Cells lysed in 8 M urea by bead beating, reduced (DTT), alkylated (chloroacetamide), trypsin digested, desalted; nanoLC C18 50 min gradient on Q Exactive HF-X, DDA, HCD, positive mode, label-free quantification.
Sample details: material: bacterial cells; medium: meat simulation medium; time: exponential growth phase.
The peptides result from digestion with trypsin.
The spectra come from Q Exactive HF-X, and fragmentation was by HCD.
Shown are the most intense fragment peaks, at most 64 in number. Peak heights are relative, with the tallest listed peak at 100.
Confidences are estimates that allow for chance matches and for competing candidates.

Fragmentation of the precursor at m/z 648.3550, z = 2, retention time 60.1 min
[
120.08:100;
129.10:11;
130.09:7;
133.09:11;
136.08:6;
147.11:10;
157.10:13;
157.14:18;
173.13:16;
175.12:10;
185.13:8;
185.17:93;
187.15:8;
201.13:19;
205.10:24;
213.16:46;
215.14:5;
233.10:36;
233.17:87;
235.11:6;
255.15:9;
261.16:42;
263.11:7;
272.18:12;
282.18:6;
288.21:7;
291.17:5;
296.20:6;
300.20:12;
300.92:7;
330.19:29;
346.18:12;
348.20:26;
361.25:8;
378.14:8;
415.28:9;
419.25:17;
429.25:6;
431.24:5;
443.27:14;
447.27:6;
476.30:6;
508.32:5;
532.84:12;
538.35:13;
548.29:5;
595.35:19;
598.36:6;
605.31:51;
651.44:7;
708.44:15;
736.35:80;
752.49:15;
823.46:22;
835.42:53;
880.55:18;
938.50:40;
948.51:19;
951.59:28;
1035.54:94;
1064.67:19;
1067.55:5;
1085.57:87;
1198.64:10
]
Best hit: FISLVMGEFPR (50%); alternatively FLSLVMGEFPR (50%)
Mass alone cannot separate the I and L versions.
Neutral mass: 1294.695 Da
Peak labels, taking the likeliest candidate:
120.08	F immonium
173.13	internal IS-CO
175.12	y1
185.17	internal LV-CO
201.13	internal IS
213.16	internal LV
233.17	a2
255.15	y2-NH3
261.16	b2
272.18	y2
282.18	internal SLV-H2O
300.20	internal SLV
330.19	b3-H2O
348.20	b3
419.25	y3
431.24	internal SLVM
443.27	b4-H2O
548.29	y4
605.31	y5
736.35	y6
835.42	y7
948.51	y8
1035.54	y9